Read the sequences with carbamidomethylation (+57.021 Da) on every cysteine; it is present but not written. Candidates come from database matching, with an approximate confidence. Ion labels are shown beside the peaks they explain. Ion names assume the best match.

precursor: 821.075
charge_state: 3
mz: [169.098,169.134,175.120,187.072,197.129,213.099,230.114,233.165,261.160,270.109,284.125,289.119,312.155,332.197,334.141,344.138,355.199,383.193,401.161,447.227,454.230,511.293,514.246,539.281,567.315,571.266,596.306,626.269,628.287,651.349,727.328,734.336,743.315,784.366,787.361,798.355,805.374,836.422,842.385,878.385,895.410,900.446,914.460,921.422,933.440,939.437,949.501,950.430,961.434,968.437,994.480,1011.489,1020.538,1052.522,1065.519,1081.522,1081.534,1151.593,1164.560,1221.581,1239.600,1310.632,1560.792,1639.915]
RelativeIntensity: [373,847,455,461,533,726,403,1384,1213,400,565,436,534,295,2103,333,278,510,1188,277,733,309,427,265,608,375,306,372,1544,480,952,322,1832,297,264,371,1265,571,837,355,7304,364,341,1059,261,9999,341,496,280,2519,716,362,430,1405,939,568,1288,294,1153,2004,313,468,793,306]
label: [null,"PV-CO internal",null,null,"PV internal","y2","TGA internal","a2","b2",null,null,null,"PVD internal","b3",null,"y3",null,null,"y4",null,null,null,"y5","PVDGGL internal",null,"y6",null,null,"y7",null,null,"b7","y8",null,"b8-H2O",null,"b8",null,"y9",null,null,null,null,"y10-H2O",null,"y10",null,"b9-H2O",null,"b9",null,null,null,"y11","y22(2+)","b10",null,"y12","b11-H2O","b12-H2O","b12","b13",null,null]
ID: FLASDEAAYITGAVIPVDGGLGMGH (0.99)
PTMs: none
Elemental formula: C110H169N27O35S
Backbone bonds with an ion: 18 of 24
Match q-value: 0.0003
Protein: 3-oxoacyl-[acyl-carrier-protein] reductase (fabG12, A0ABY3Z9G3)
Order not fixed by the main ion series: F1-L2, S4-A7, T11-G12, G24-H25

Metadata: The biological source of the sample is Streptomyces rimosus subsp. rimosus. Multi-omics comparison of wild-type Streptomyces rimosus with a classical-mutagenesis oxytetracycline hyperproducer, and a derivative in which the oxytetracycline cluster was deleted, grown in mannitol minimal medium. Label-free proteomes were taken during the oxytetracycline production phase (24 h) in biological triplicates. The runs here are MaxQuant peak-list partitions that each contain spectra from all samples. The sample: material: cells. enzyme=trypsin. Spectra were acquired on Q Exactive HF. Fragments with a clear isotope pattern were recalculated as singly charged ions.